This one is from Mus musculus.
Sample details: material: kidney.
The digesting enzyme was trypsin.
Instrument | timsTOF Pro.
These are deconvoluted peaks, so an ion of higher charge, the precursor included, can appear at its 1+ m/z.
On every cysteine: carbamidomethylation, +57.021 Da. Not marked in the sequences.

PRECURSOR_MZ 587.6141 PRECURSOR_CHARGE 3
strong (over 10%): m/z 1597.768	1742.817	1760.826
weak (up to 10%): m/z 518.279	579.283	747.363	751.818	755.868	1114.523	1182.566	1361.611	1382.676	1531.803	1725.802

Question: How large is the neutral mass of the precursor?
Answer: It comes to 1759.820 Da, via (m/z − 1.00728) × 3.

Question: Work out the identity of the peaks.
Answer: {"518.279": "y4", "1182.566": "y9", "1382.676": "y10", "755.868": "y11^2+", "1597.768": "y12", "579.283": "b4", "1114.523": "b8", "747.363": "y11-NH3^2+", "1760.826": "prec"}

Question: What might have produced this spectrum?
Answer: YSQK[Lactyl]EDKYEEEIK 0.85

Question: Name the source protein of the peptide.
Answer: Tropomyosin alpha-3 chain (Tpm3, P21107), residues 215 to 227 (other genes whose proteins hold it: 2).

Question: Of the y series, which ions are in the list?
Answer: y4, y9, y10, y11 and y12.